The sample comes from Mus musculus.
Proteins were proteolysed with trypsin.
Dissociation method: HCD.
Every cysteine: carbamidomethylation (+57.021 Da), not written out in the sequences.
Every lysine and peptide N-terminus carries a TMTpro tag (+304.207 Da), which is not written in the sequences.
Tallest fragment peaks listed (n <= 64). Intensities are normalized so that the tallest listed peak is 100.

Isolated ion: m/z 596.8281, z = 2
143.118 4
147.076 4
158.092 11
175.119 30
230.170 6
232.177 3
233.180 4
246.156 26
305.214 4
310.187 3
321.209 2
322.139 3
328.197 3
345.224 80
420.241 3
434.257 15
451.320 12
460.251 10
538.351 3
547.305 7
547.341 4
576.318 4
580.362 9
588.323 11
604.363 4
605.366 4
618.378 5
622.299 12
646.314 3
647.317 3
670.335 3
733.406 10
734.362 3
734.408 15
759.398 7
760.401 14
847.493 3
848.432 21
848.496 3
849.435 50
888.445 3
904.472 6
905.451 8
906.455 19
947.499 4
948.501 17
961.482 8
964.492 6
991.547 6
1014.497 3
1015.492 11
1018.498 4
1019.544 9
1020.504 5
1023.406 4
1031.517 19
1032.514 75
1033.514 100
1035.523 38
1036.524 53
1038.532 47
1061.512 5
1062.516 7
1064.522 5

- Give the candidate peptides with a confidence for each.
  ELGEDGLR [0.99]

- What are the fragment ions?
  y3 345.224
y1 175.119
b5 848.432
b1 434.257
y1-NH3 158.092
b4 733.406
y4 460.251
b6 905.451
y7 759.398
b2 547.341
tag ion 305.214
b3 604.363
y3-NH3 328.197
y6 646.314

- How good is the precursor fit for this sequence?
  Error in ppm: -0.3 (calculated m/z 596.8283).

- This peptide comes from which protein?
  Aldehyde dehydrogenase X, mitochondrial (Aldh1b1, Q9CZS1), residues 495 to 502.

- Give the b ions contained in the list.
  b1, b2, b3, b4, b5 and b6.